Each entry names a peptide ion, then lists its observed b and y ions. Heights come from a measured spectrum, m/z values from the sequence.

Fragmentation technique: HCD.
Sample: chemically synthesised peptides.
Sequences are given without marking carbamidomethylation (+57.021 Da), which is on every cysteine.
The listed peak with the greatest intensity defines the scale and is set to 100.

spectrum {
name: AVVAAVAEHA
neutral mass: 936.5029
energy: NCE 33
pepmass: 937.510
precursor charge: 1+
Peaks
[171.113,23.00] b2
[227.114,93.99] y2
[270.181,32.01] b3
[341.218,60.01] b4
[356.156,24.00] y3
[412.255,100.00] b5
[427.194,46.00] y4
[511.324,35.01] b6
[526.262,22.00] y5
[582.361,17.00] b7
[597.299,16.00] y6
[668.336,11.00] y7
[711.404,8.00] b8
[767.405,6.00] y8
[848.462,10.00] b9
[866.473,4.00] y9
}

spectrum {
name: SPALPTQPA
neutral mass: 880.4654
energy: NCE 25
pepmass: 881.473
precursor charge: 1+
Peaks
[187.108,1.00] y2
[256.129,11.00] b3
[315.166,5.00] y3
[369.213,18.01] b4
[466.266,3.00] b5
[513.267,100.00] y5
[567.314,6.00] b6
[626.351,12.00] y6
[695.372,74.02] b7
[792.425,3.00] b8
[794.441,1.00] y8
}

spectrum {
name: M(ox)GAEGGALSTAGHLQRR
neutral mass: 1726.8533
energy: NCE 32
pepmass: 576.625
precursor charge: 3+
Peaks
[175.119,6.00] y1
[205.064,33.01] b2
[276.101,23.00] b3
[405.144,5.00] b4
[469.768,3.00] y8++
[513.284,13.00] y9++
[569.826,14.00] y10++
[605.344,10.00] y11++
[633.855,24.00] y12++
[662.366,100.00] y13++
[726.887,96.00] y14++
[762.406,35.01] y15++
[790.916,37.99] y16++
}

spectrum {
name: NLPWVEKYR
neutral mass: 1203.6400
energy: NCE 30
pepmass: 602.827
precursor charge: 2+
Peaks
[175.119,2.00] y1
[228.134,8.00] b2
[325.187,3.00] b3
[338.182,2.00] y2
[440.737,4.00] y6++
[466.277,3.00] y3
[489.264,100.00] y7++
[545.806,4.00] y8++
[595.320,7.00] y4
[694.388,15.00] y5
[880.468,10.00] y6
[977.520,54.98] y7
}

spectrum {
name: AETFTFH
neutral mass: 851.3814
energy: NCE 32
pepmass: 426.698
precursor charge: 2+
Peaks
[156.077,100.00] y1
[201.087,37.01] b2
[276.134,5.00] y4++
[302.135,3.00] b3
[303.145,40.99] y2
[404.193,33.01] y3
[551.261,16.00] y4
[652.309,27.00] y5
[781.352,3.00] y6
}

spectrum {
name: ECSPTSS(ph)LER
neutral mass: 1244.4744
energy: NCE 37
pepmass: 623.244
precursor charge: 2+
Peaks
[175.119,100.00] y1
[290.081,49.00] b2
[304.162,27.00] y2
[417.246,40.99] y3
[435.192,37.99] y7++
[584.244,11.00] y4
[671.276,15.00] y5
[869.376,50.00] y7
[956.408,9.00] y8
}